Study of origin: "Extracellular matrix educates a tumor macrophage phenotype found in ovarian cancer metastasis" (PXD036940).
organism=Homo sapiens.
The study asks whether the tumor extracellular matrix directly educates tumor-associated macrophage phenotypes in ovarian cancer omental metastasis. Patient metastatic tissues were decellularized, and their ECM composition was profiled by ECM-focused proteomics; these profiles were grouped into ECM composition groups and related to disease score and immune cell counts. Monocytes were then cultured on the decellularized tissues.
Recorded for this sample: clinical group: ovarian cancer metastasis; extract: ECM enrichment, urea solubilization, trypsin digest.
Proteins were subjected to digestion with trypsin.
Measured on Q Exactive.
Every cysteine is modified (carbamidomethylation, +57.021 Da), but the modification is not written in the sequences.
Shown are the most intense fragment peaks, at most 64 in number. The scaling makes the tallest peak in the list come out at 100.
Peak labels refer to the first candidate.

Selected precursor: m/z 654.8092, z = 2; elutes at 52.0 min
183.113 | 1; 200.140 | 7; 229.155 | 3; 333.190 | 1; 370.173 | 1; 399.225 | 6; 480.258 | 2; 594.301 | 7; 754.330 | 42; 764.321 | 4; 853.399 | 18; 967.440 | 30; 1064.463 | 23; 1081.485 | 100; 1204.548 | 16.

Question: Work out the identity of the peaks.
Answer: a2+ (200.140) | y3+ (333.190) | y4+ (480.258) | y5+ (594.301) | y6+ (754.330) | y7+ (853.399) | y8+ (967.440) | y9-NH3+ (1064.463) | y9+ (1081.485)

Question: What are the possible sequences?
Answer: NINNVCNFASR
How sure: very strong